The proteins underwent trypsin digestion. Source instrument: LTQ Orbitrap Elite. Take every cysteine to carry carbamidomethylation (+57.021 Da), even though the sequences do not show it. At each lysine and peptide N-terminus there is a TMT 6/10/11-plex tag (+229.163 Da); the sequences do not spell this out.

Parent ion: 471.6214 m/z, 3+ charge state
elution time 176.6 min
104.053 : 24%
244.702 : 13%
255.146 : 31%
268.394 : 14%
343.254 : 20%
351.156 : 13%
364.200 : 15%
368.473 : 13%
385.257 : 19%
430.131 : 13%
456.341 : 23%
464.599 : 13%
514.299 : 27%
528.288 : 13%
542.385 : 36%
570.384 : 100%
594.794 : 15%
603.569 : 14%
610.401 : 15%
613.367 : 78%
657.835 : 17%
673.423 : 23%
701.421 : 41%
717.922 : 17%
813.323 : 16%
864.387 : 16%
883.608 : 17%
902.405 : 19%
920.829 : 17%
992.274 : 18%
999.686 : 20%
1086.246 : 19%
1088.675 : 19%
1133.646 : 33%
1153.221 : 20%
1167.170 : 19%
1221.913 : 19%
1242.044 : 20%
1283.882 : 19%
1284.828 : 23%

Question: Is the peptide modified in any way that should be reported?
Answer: No, none to report.

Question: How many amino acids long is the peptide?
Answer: It has 10 residues.

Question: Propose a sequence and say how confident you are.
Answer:
* ILNMVVEIPR, probability 99%

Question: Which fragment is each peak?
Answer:
y3+: 385.257
y4+: 514.299
y5+: 613.367
b1+: 343.254
b2+: 456.341
b3+: 570.384
b4+: 701.421
y2-NH3+: 255.146
a3+: 542.385
a4+: 673.423
imm M: 104.053

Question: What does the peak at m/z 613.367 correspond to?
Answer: The identity of the m/z 613.367 peak is y5+: the last 5 residues (VEIPR), charge 1+.

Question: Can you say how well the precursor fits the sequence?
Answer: m/z (calc) = 471.6214; error = 0.0 ppm.

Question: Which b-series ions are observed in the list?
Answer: b1, b2, b3 and b4.